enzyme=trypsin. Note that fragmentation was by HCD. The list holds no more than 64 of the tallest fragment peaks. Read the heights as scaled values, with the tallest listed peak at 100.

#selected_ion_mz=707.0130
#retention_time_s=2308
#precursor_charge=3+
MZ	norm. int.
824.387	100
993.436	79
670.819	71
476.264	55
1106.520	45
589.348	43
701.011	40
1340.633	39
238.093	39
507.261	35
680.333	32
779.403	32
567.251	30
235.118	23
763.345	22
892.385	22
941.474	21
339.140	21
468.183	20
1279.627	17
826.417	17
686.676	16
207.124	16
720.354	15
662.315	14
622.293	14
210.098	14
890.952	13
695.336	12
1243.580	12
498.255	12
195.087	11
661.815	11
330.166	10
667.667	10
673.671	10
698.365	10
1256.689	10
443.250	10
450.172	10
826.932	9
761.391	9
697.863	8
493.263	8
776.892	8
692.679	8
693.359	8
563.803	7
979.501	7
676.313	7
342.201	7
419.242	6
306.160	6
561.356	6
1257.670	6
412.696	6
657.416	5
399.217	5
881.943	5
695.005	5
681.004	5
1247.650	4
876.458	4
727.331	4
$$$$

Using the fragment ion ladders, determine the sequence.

The 3+ precursor at m/z 707.0130 corresponds to a neutral mass of 2118.017 Da.

y ions in order from the C-terminus, measured from water plus a proton (19.018):
y ion 676.313: +657.295 = an unassigned stretch
y ion 763.345: +87.032 = S
y ion 892.385: +129.040 = E
y ion 993.436: +101.051 = T
y ion 1106.520: +113.084 = L/I
y ion 1243.580: +137.060 = H
y ion 1340.633: +97.053 = P
What remains between the final y ion and the whole peptide (MH+)? 778.39 = an unassigned stretch

b ladder, read from the N-terminal end, beginning with a proton (1.007):
b ion 238.093: +237.086 = an unassigned stretch
b ion 339.140: +101.047 = T
b ion 468.183: +129.043 = E
b ion 567.251: +99.068 = V
b ion 680.333: +113.082 = L/I
b ion 779.403: +99.070 = V
b ion 876.458: +97.055 = P

That gives [237.086 Da]TEVLVPHLTES[657.295 Da]; these steps do not settle the rest. L stands for leucine or isoleucine, which have the same mass.

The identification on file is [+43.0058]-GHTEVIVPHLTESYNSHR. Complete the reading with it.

- [+43.0058]-GH: calculated 237.086, observed 237.086
- YNSHR: calculated 657.298, observed 657.295
Calculated mass 2118.024 Da; observed 2118.017 Da.

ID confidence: confident, 99%
Marked peaks:
| m/z | ion |
|---|---|
| 207.124 | int(PH-CO) |
| 210.098 | a2 |
| 235.118 | int(PH) |
| 238.093 | b2 |
| 330.166 | int(TEV) |
| 339.140 | b3 |
| 342.201 | int(EVI) |
| 443.250 | int(TEVI) |
| 450.172 | b4-H2O |
| 468.183 | b4 |
| 498.255 | b9-H2O 2+ |
| 507.261 | b9 2+ |
| 563.803 | b10 2+ |
| 567.251 | b5 |
| 622.293 | y10 2+ |
| 661.815 | y11-H2O 2+ |
| 662.315 | y11-H2O 2+ isotope |
| 670.819 | y11 2+ |
| 673.671 | y17 3+ |
| 676.313 | y5 |
| 680.333 | b6 |
| 701.011 | p-H2O 3+ |
| 720.354 | y12 2+ |
| 761.391 | b7-H2O |
| 763.345 | y6 |
| 776.892 | y13 2+ |
| 779.403 | b7 |
| 876.458 | b8 |
| 881.943 | y15-H2O 2+ |
| 890.952 | y15 2+ |
| 892.385 | y7 |
| 941.474 | y16 2+ |
| 993.436 | y8 |
| 1106.520 | y9 |
| 1243.580 | y10 |
| 1340.633 | y11 |